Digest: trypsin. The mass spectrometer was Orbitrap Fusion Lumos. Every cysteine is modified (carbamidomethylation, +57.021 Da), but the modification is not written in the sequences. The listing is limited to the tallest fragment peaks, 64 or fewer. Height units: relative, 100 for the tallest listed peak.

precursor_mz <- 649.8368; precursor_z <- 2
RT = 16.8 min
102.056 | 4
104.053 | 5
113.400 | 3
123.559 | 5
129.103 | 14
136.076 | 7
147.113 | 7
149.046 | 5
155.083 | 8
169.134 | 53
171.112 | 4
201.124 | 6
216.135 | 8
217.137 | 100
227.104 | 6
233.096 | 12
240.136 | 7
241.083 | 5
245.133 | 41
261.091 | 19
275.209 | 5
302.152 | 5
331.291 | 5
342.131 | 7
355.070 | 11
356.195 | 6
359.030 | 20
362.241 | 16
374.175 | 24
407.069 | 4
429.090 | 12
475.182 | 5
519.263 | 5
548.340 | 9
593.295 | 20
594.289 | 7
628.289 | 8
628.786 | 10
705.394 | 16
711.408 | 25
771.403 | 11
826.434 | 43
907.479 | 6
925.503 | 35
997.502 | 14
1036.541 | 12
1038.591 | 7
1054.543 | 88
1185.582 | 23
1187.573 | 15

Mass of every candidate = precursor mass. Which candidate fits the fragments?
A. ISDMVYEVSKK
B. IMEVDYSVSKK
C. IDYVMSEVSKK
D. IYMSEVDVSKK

B - IMEVDYSVSKK. How many b and y ions match? 6 for A, 12 for B, 6 for C and 5 for D.

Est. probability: 99%
Peak assignments:
147.113,y1
275.209,y2
362.241,y3
548.340,y5
711.408,y6
826.434,y7
925.503,y8
1054.543,y9
1185.582,y10
593.295,y10^2
245.133,b2
374.175,b3
129.103,y1-H2O
1036.541,y9-H2O
519.263,y9-NH3^2
217.137,a2
216.135,internal SK
233.096,internal ME-CO
261.091,internal ME
102.056,E immonium
104.053,M immonium
136.076,Y immonium